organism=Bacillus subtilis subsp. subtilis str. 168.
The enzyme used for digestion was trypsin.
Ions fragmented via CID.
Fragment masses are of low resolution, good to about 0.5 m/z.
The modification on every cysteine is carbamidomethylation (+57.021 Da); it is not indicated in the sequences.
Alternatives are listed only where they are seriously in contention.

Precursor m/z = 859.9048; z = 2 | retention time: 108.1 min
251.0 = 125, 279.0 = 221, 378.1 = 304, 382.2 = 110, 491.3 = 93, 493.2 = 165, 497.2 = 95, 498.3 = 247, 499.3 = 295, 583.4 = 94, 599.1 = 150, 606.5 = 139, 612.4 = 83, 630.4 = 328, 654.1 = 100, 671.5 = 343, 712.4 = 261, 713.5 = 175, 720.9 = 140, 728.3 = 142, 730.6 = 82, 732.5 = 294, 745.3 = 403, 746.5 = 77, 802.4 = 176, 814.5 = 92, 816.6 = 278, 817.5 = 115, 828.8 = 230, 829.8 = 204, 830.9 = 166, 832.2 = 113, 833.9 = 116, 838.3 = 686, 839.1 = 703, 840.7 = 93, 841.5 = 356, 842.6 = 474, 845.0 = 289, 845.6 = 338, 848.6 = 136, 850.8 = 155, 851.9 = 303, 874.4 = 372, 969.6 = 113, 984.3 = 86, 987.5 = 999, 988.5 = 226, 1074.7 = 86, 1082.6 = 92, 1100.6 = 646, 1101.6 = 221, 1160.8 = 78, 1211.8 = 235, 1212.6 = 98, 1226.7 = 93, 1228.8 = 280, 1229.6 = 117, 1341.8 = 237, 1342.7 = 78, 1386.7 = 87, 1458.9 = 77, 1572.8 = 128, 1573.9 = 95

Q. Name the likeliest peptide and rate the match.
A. DYVLQLLEDHCADK
Match confidence: almost certain

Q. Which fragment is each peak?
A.
y4 493.2
y5 630.4
y6 745.3
y7 874.4
y8 987.5
y9 1100.6
y10 1228.8
y11 1341.8
y11++ 671.5
b2 279.0
b3 378.1
b4 491.3
b6 732.5
b7 845.6
b10 1226.7
b11 1386.7
b13 1572.8
y5-H2O 612.4
y6-NH3 728.3
a2 251.0
y8 isotope 988.5
y9 isotope 1101.6
y10 isotope 1229.6
y11 isotope 1342.7
b13 isotope 1573.9

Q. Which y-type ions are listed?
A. y4, y5, y6, y7, y8, y9, y10 and y11.

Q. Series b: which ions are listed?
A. b2, b3, b4, b6, b7, b10, b11 and b13.